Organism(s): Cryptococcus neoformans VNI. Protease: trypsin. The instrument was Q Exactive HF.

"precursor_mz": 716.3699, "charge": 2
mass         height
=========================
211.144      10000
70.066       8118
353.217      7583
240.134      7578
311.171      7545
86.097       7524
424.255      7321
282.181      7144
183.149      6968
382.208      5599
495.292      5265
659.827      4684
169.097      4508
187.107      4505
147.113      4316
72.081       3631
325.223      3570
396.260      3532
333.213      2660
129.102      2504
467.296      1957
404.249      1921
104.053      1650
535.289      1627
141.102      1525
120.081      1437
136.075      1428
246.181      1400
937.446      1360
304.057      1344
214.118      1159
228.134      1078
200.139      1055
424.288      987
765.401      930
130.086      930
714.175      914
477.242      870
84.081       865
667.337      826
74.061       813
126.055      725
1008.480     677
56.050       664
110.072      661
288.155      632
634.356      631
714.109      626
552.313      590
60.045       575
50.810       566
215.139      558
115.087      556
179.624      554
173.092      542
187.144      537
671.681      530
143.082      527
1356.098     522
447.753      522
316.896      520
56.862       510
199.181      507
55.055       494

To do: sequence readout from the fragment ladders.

The precursor ion (m/z 716.3699, charge 2+) has a neutral mass of 1430.725 Da.

y-ion ladder, read starting at the C-terminus, from H2O plus a proton (19.018):
y1 147.113: +128.095 = K
y2 246.181: +99.068 = V
y3 333.213: +87.032 = S
y4 404.249: +71.036 = A
y5 535.289: +131.040 = M
y6 634.356: +99.067 = V
y7 765.401: +131.045 = M
y9 937.446: +172.045 = a gap that fits D + G (order open)
y10 1008.480: +71.034 = A
From the last y ion up to MH+: 423.25 = a stretch that the mass alone does not identify

b series | from N-terminus | start H+ (1.007):
b2 211.144: +210.137 = a gap that fits L/I + P (order open)
b3 282.181: +71.037 = A
b4 353.217: +71.036 = A
b5 424.255: +71.038 = A
b6 495.292: +71.037 = A
b7 552.313: +57.021 = G
b8 667.337: +115.024 = D

These steps get as far as {210.137}AAAAGDMVMASVK, leaving the gaps open.

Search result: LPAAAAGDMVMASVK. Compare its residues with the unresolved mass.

LP accounts for the 210.137 gap (calc. 210.137).
The peptide's calculated mass is 1430.726 Da.

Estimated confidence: secure, 99%
Peak annotations:
- imm S, 60.045
- imm P, 70.066
- imm V, 72.081
- imm K-NH3, 84.081
- imm L/I, 86.097
- imm M, 104.053
- internal-AA-CO, 115.087
- y1-H2O, 129.102
- y1-NH3, 130.086
- internal-PA-CO, 141.102
- internal-AA, 143.082
- y1, 147.113
- internal-PA, 169.097
- a2, 183.149
- internal-SV, 187.107
- b2, 211.144
- internal-AAA, 214.118
- internal-PAA, 240.134
- y2, 246.181
- b3, 282.181
- internal-PAAA, 311.171
- a4, 325.223
- y3, 333.213
- b4, 353.217
- internal-PAAAA, 382.208
- a5, 396.260
- y4, 404.249
- b5, 424.255
- a6, 467.296
- b6, 495.292
- y5, 535.289
- b7, 552.313
- y6, 634.356
- y14++, 659.827
- b8, 667.337
- y7, 765.401
- y9, 937.446
- y10, 1008.480